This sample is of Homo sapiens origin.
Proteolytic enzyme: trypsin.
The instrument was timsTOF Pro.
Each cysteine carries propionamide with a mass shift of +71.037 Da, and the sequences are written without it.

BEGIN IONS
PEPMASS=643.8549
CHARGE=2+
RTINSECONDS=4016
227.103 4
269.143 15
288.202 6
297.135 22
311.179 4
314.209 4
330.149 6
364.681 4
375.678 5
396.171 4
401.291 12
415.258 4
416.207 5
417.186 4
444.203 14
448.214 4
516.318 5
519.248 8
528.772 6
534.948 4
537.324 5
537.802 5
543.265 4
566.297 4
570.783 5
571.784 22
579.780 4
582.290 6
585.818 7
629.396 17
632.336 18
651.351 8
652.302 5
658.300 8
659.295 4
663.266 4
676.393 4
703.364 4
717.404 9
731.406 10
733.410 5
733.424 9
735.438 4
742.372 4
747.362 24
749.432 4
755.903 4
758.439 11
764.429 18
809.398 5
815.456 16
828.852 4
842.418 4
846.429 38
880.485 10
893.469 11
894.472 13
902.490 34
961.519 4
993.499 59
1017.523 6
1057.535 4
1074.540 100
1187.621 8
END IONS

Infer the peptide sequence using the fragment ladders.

From precursor m/z 643.8549 and charge 2+, the neutral mass comes to 1285.695 Da.

y ladder (C-terminus first), start = water + proton (19.018):
y2 288.202: +269.184 = possibly L/I + R
y3 401.291: +113.089 = L/I
y4 516.318: +115.027 = D
y5 629.396: +113.078 = L/I
y6 758.439: +129.043 = E
y7 815.456: +57.017 = G
y8 902.490: +87.034 = S
y9 1017.523: +115.033 = D
y10 1074.540: +57.017 = G
y11 1187.621: +113.081 = L/I
Remaining mass between the last y ion and MH+: 99.08 = V

These steps get as far as VLGDSGELDL[269.184 Da], leaving the gaps open. L = Leu or Ile.

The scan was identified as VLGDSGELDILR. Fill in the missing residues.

269.184 Da is LR, whose residues add up to 269.185.
Total: 1285.688 Da calculated, 1285.695 Da from the precursor.

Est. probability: 99%
Interpreted peaks: 288.202 y2 | 401.291 y3 | 516.318 y4 | 629.396 y5 | 758.439 y6 | 815.456 y7 | 902.490 y8 | 1017.523 y9 | 1074.540 y10 | 1187.621 y11 | 658.300 b7 | 528.772 y10-H2O^2